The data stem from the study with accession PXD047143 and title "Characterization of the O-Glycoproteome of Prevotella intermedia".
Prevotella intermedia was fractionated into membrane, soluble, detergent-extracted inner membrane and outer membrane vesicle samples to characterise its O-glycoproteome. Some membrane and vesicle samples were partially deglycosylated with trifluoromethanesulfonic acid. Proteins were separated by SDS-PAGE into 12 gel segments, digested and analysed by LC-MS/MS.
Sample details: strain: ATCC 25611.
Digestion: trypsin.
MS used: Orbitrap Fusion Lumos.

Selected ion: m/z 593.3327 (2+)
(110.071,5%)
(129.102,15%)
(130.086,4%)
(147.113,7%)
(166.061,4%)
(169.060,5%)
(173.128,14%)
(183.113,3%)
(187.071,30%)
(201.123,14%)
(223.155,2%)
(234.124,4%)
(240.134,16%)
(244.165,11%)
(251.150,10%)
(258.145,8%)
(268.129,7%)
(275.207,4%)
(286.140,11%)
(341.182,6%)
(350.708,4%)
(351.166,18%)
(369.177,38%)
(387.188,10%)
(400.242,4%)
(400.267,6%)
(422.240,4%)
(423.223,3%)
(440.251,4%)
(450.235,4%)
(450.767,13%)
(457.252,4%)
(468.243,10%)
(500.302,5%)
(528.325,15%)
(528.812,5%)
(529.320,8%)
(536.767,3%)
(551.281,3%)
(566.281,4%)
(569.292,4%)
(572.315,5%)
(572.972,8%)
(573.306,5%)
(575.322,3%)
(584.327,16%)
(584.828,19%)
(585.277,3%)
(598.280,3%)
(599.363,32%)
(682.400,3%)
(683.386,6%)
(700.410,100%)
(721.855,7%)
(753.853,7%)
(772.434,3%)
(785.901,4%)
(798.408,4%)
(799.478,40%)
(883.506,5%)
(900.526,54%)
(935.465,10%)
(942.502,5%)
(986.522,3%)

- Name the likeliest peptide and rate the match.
    EGVTVTAQRPK (very high)

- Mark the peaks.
  147.113 y1+, 244.165 y2+, 400.267 y3+, 528.325 y4+, 599.363 y5+, 700.410 y6+, 350.708 y6++, 799.478 y7+, 400.242 y7++, 900.526 y8+, 450.767 y8++, 500.302 y9++, 528.812 y10++, 187.071 b2+, 286.140 b3+, 387.188 b4+, 942.502 b9+, 129.102 y1-H2O+, 130.086 y1-NH3+, 682.400 y6-H2O+, 683.386 y6-NH3+, 883.506 y8-NH3+, 169.060 b2-H2O+, 268.129 b3-H2O+, 369.177 b4-H2O+, 468.243 b5-H2O+, 569.292 b6-H2O+, 258.145 a3+, 584.327 p-H2O++, 173.128 VT-CO internal, 183.113 VT-H2O internal, 201.123 VT internal, 457.252 TAQR internal, 584.828 p-H2O++ M+1